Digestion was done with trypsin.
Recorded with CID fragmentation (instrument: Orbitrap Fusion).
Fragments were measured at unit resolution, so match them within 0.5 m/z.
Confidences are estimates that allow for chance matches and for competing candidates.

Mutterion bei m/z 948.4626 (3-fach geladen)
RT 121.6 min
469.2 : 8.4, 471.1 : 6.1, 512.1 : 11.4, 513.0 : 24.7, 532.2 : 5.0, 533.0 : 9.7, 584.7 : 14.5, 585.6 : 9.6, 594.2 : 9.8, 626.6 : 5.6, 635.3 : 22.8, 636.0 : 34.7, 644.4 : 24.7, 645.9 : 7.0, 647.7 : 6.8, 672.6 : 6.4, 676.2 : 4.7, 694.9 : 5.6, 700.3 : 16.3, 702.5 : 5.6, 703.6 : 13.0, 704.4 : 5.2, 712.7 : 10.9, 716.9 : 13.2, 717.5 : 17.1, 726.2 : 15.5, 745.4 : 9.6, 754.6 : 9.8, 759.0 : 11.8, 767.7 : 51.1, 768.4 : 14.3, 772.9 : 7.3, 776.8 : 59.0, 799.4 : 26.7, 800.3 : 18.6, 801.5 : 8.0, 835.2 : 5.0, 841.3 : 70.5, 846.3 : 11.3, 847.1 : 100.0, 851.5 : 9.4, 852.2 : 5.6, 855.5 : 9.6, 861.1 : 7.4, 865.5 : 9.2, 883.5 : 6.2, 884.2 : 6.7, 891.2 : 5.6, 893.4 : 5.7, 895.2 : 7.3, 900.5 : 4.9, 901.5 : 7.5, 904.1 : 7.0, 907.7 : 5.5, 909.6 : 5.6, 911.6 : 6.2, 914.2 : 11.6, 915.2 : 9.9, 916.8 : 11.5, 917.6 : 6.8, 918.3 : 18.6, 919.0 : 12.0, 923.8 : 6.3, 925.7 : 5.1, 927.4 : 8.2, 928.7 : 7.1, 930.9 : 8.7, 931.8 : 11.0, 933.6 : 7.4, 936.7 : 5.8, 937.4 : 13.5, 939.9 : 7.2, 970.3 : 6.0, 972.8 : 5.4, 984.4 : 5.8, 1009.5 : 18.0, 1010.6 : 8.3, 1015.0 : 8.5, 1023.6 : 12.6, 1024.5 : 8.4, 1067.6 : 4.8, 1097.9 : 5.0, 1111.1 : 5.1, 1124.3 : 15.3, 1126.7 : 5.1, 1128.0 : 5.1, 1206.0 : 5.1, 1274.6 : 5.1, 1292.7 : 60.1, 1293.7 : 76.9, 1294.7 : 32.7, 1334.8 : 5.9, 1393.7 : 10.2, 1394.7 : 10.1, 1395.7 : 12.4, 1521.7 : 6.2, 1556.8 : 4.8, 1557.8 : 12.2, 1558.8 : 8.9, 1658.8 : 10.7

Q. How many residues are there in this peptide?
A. Peptide length = 23 residues.

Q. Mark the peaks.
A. y8 (1009.5), y9 (1124.3), y11 (1292.7), y12 (1393.7), y13 (1556.8), b5 (700.3), b6 (799.4), b8 (1023.6), b10 2+ (644.4), b11 2+ (726.2), b12 2+ (776.8), y11-H2O (1274.6), b11-H2O 2+ (716.9), b12-H2O 2+ (767.7), b14-H2O 2+ (851.5), b15 2+ or b7-H2O (918.3), y8 iso1 (1010.6), b8 iso1 (1024.5), y12 iso1 (1394.7)

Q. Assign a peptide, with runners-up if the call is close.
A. (tmt)-GMNPAVHSYTYTPADMQVTDIFR
Posterior probability: 99%